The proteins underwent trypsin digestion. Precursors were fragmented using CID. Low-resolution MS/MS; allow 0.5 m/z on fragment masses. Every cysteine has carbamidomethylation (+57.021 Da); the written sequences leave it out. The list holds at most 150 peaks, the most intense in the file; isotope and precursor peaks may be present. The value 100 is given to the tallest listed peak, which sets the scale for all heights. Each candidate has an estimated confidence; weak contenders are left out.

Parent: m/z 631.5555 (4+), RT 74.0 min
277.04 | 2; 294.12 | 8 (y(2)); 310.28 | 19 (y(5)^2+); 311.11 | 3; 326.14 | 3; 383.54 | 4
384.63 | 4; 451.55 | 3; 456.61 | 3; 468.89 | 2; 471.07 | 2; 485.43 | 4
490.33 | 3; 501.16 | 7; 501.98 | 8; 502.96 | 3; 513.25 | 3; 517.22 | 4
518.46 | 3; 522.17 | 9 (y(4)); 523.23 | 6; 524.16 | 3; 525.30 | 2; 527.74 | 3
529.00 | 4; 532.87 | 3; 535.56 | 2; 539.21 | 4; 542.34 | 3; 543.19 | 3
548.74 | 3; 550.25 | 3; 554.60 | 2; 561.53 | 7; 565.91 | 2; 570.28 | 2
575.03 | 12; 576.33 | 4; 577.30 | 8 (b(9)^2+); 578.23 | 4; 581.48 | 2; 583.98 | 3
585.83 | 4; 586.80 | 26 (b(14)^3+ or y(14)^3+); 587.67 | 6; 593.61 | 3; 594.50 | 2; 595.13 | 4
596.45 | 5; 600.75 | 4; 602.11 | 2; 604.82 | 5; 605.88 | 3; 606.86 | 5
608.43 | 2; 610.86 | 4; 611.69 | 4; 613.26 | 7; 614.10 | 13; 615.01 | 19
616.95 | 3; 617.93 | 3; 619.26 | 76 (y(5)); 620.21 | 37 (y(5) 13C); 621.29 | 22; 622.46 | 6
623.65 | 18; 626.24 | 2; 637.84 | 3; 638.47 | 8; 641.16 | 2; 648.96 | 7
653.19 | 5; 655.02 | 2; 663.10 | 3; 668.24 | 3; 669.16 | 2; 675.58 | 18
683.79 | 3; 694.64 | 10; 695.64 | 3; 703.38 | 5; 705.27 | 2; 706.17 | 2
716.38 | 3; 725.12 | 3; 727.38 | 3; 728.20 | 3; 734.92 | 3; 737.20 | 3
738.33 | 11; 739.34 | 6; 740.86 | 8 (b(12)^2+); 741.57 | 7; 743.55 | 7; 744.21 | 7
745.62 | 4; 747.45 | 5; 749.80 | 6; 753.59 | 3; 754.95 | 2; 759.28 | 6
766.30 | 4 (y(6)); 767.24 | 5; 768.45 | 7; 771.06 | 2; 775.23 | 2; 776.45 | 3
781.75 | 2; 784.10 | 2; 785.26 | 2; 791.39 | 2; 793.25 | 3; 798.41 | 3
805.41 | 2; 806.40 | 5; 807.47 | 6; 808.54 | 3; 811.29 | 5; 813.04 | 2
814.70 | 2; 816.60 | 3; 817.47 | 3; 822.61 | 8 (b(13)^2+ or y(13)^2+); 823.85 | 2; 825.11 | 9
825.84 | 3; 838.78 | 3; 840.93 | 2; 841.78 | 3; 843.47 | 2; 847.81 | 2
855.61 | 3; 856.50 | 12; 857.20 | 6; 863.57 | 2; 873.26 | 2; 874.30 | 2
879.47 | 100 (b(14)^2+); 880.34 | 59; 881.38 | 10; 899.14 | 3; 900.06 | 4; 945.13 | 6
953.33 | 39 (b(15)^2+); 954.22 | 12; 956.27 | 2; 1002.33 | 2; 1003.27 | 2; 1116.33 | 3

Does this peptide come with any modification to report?
No modification to report.

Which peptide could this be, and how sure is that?
YIEDMINHHLDVYNFPLDFK
Probability: 98%
Other candidates: n/a

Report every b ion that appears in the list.
b9, b12, b14 and b15.